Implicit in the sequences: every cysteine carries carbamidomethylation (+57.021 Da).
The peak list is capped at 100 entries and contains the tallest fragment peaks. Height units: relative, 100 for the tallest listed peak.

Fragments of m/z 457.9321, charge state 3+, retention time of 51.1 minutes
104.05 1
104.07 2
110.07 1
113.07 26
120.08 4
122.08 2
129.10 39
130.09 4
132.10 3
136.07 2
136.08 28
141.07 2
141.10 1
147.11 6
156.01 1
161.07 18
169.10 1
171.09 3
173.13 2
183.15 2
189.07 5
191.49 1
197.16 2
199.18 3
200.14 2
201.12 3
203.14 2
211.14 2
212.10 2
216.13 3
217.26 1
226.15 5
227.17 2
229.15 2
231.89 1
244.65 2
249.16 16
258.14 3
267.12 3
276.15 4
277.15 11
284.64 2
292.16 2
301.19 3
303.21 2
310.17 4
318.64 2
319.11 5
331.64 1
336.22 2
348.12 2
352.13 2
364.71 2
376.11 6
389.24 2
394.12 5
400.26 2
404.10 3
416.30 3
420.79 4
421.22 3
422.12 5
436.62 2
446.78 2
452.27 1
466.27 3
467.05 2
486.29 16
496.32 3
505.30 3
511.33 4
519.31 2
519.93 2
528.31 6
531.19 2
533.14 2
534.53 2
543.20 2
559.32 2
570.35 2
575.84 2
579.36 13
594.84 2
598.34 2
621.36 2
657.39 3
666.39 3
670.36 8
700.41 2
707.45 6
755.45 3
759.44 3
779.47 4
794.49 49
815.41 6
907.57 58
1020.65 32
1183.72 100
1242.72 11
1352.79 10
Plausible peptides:
#1 GMYLISKYIRK (confidence 0.99)
PTMs: none
Elemental formula: C64H106N16O15S
Mass error: +0.0 ppm
Bonds covered: 9 of 10
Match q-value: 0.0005
Protein: Asparagine synthetase [glutamine-hydrolyzing] (ASNS, P08243)
Location: 344-354
Precursor neutral mass: 1370.774 Da
Fragment matches: 1183.72 y9+ | 907.57 y7+ | 794.49 y6+ | 129.10 y1-H2O+ | 1020.65 y8+ | 136.08 Imm-Y | 161.07 a2+ | 249.16 int(YL-CO) | 579.36 y4+ | 277.15 int(YL) | 147.11 y1+ | 707.45 y5+ | 189.07 b2+ | 130.09 y1-NH3+ | 216.13 int(SK) | 416.30 y3+ | 201.12 int(IS) | 199.18 int(LI-CO) | 173.13 int(IS-CO) | 227.17 int(LI) | 292.16 int(KY) | 352.13 b3+ | 200.14 y3-NH3++ | 303.21 y2+ | 104.05 Imm-M

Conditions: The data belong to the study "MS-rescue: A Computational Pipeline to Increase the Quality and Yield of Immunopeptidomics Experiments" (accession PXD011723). Species sampled: Homo sapiens. Immunopeptidomics of the Jurkat T-cell leukemia line, in which HLA class I peptides were isolated after cell lysis with different detergents at concentrations above or below their critical micelle concentration. The data serve to test a computational pipeline that refines peptide-spectrum assignment using the HLA allele binding specificities of the cell line. The peptides were measured without protease digestion. The instrument in this experiment was Orbitrap Fusion Lumos.